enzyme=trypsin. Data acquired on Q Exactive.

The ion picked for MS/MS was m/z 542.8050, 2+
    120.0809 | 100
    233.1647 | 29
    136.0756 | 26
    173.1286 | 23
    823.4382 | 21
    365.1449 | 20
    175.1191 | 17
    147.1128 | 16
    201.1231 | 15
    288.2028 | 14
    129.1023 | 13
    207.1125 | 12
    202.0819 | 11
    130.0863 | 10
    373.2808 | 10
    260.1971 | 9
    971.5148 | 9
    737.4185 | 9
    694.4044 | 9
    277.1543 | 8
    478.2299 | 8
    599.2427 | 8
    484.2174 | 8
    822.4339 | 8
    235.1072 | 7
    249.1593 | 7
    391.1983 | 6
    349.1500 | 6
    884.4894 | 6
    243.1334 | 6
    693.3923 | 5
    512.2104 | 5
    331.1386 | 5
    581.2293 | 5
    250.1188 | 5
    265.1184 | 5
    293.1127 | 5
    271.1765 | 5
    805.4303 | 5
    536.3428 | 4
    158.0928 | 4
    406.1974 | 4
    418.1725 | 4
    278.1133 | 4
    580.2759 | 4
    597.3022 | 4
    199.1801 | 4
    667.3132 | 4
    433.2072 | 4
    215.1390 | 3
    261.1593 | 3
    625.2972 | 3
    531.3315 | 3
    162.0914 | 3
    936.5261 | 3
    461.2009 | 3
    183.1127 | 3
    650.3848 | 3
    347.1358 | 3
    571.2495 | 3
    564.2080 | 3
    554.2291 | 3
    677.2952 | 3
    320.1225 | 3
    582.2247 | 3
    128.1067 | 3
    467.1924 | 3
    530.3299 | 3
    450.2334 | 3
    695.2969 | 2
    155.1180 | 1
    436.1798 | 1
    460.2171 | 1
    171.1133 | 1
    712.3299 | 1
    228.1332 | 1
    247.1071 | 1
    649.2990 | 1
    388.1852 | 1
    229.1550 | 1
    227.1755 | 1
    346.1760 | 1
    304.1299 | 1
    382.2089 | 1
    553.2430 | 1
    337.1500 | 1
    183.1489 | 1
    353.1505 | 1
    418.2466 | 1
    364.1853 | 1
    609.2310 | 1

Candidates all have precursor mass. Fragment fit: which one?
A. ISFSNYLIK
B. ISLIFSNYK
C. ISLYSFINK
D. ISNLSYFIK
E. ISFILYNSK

Final answer: A, ISFSNYLIK.

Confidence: 0.99
Labelled peaks:
imm. F: 120.08
y1-H2O: 129.10
y1-NH3: 130.09
imm. Y: 136.08
y1: 147.11
a2: 173.13
b2-H2O: 183.11
b2: 201.12
y2: 260.20
internal FSN-H2O: 331.14
internal SNY-H2O: 347.14
internal FSN: 349.15
internal SNY: 365.14
y3: 373.28
internal NYL: 391.20
internal SFSN: 436.18
internal SNYL: 478.23
internal FSNY: 512.21
y4: 536.34
y5: 650.38
b6-NH3: 695.30
b6: 712.33
y6: 737.42
y7: 884.49
y8: 971.51